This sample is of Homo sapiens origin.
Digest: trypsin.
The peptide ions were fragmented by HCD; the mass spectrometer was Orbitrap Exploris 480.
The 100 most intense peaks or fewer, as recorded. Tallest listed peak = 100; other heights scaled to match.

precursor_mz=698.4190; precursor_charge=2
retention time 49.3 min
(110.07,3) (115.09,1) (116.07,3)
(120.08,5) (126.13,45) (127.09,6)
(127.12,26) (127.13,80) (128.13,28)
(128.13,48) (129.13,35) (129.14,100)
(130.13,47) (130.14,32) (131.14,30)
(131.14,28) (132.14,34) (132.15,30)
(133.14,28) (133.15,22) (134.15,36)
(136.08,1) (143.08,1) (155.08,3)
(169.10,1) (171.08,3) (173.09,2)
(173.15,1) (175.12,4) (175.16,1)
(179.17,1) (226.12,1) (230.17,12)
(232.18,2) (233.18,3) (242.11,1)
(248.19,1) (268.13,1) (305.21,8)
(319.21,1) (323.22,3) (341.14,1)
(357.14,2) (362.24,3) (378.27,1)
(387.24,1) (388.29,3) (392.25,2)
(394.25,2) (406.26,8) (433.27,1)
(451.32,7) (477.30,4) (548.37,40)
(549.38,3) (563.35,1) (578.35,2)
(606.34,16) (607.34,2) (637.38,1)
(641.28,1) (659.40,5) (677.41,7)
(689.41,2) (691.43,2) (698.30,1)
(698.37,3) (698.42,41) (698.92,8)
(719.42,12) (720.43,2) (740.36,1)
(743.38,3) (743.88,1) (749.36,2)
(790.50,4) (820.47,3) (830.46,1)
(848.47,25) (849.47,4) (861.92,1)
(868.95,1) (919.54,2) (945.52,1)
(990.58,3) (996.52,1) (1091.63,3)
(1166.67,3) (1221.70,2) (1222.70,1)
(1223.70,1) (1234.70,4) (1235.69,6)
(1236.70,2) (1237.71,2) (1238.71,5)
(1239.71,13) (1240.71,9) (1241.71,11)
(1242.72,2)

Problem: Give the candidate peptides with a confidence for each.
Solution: (tmtpro)-TAEIEPK(tmtpro)
How sure: 99%

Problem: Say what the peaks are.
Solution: tag reporter (126.13), tag reporter (127.12), tag reporter (127.13), tag reporter (128.13), tag reporter (128.13), tag reporter (129.13), tag reporter (129.14), tag reporter (130.13), tag reporter (130.14), tag reporter (131.14), tag reporter (131.14), tag reporter (132.14), tag reporter (132.15), tag reporter (133.14), tag reporter (133.15), tag reporter (134.15), tag ion (305.21), a1 (378.27), y4-NH3^2+ (387.24), b1 (406.26), y1 (451.32), b2 (477.30), y2 (548.37), y2 iso1 (549.38), a3 (578.35), b3 (606.34), b3 iso1 (607.34), y3-H2O (659.40), y3 (677.41), precursor-H2O^2+ (689.41), a4 (691.43), precursor^2+ (698.42), precursor^2+ iso1 (698.92), b4 (719.42), b4 iso1 (720.43), y4 (790.50), a5 (820.47), b5-H2O (830.46), b5 (848.47), b5 iso1 (849.47), y5 (919.54), b6 (945.52), y6 (990.58)

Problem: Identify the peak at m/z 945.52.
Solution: The peak at m/z 945.52 comes from b6, that is, the first 6 residues (TAEIEP), charge 1+.